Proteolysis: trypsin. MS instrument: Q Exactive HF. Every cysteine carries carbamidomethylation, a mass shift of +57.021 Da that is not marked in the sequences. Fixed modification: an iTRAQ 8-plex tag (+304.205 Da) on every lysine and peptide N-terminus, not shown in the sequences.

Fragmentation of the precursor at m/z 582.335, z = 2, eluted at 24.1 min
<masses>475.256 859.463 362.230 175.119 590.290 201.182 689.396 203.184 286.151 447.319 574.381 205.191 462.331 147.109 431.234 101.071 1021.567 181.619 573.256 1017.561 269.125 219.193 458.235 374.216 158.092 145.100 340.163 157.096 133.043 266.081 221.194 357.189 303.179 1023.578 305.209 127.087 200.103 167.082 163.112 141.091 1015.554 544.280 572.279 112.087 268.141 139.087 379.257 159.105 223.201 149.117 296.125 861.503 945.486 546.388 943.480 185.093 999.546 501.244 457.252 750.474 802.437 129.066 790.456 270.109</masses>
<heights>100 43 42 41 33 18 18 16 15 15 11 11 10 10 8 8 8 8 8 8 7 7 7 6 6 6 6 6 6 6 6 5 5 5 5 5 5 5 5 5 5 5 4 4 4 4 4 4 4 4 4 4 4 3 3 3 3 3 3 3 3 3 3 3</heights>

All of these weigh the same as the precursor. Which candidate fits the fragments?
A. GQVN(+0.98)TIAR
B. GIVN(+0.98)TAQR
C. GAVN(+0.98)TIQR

B, that is, GIVN(+0.98)TAQR.

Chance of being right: 0.99
What each peak is: 101.071 = Imm-Q, 112.087 = Imm-R-NH3, 158.092 = y1-NH3, 175.119 = y1, 200.103 = internal-AQ, 286.151 = y2-NH3, 303.179 = y2, 305.209 = tag ion, 357.189 = y3-NH3, 362.230 = b1, 374.216 = y3, 447.319 = a2, 457.252 = y4-H2O, 458.235 = y4-NH3, 475.256 = y4, 546.388 = a3, 572.279 = y5-H2O, 573.256 = y5-NH3, 574.381 = b3, 590.290 = y5, 790.456 = b5, 802.437 = y7, 861.503 = b6